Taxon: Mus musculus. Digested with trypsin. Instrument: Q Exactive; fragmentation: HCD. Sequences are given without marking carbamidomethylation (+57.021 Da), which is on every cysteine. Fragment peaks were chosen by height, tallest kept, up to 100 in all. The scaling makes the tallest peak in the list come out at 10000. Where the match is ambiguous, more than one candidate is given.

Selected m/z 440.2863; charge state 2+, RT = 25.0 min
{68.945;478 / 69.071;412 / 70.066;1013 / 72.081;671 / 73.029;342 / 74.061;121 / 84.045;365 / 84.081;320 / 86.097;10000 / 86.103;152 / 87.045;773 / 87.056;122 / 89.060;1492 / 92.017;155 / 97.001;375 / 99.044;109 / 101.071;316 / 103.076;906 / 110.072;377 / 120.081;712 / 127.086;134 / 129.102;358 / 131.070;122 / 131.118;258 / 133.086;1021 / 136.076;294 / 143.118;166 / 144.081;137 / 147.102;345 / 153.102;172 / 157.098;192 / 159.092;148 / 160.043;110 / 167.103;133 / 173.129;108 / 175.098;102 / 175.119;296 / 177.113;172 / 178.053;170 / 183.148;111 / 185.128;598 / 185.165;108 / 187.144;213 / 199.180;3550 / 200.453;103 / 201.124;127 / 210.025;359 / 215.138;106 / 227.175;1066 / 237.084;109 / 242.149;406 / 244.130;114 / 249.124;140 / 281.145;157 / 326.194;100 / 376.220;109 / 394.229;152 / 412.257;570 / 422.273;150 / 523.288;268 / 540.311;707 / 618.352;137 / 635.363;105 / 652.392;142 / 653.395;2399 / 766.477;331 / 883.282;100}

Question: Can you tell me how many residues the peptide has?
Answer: 7 residues in total.

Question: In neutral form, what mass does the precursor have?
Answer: Subtract 1.00728 from the m/z and multiply the result by 2: 878.558 Da.

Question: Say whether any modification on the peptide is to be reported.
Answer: Yes, this peptide has a heavy SILAC label on R7.

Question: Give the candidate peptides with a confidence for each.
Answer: IILQLNR[Label:13C(6)15N(4)]
Reliability: 98%
Lower-ranked matches: none

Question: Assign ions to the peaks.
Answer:
84.05  imm(Q-NH3)
86.10  imm(L/I)
87.06  imm(N)
101.07  imm(Q)
185.13  y(1)
199.18  a(2)
227.18  b(2)
242.15  internal LQ
412.26  y(3)
523.29  y(4)-NH3
540.31  y(4)
653.40  y(5)
766.48  y(6)

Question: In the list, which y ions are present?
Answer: y1, y3, y4, y5 and y6.

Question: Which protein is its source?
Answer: Caspase recruitment domain-containing protein 19 (Card19, Q9D1I2), residues 31 to 37; it is shared, with other genes numbering 1.

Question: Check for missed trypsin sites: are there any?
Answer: Count: 0.

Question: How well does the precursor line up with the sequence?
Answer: Against the calculated m/z of 440.2861, the error is +0.4 ppm.